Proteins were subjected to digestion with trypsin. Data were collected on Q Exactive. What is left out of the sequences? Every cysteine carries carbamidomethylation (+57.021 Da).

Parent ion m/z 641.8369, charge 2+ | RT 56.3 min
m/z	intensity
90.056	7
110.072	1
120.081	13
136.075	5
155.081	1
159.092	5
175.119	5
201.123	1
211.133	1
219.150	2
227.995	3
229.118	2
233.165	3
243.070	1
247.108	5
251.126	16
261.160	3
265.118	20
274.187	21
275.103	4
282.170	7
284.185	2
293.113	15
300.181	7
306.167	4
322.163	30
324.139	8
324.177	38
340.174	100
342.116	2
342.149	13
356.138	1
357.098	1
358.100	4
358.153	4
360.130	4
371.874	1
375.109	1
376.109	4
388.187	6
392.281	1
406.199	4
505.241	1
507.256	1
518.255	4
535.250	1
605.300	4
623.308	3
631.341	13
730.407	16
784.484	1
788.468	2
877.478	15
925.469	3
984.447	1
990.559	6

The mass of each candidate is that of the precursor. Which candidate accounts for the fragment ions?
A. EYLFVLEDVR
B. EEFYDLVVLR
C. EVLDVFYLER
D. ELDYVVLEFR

The answer is A, EYLFVLEDVR. b and y ions with a match: 9 for A, 1 for B, 2 for C and 1 for D.

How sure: 0.99
Identified fragments:
imm F: 120.081
imm Y: 136.075
y1: 175.119
a2: 265.118
y2: 274.187
b2-18: 275.103
b2: 293.113
b3-18: 388.187
b3: 406.199
y4: 518.255
b4-18: 535.250
y5: 631.341
y6: 730.407
y7: 877.478
y8: 990.559